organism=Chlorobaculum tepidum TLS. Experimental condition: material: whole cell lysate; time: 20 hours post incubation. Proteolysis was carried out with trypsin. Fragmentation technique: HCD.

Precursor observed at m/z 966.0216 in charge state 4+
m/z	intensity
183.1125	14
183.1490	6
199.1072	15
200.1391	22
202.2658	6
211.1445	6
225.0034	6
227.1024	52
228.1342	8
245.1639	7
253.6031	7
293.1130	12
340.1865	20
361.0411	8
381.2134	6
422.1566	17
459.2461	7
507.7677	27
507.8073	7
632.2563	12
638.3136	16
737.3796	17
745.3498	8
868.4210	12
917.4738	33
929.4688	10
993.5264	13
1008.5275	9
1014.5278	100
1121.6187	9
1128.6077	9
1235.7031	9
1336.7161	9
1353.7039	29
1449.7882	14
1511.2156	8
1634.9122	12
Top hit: QVYEELLASGAIKPKPEIDEALLPELPPSVQEVMK [toss-up, 60%]
What each peak is:
183.1490 → int. LP-CO
199.1072 → int. PE-CO
200.1391 → a2
211.1445 → int. LP
227.1024 → int. PE
228.1342 → b2
293.1130 → int. YE
340.1865 → int. PEI
381.2134 → int. PPSV
422.1566 → int. YEE
459.2461 → y8²⁺
507.7677 → y9²⁺
632.2563 → b5-NH3
638.3136 → int. PPSVQE
917.4738 → y8
929.4688 → b8-NH3
1014.5278 → y9
1353.7039 → y12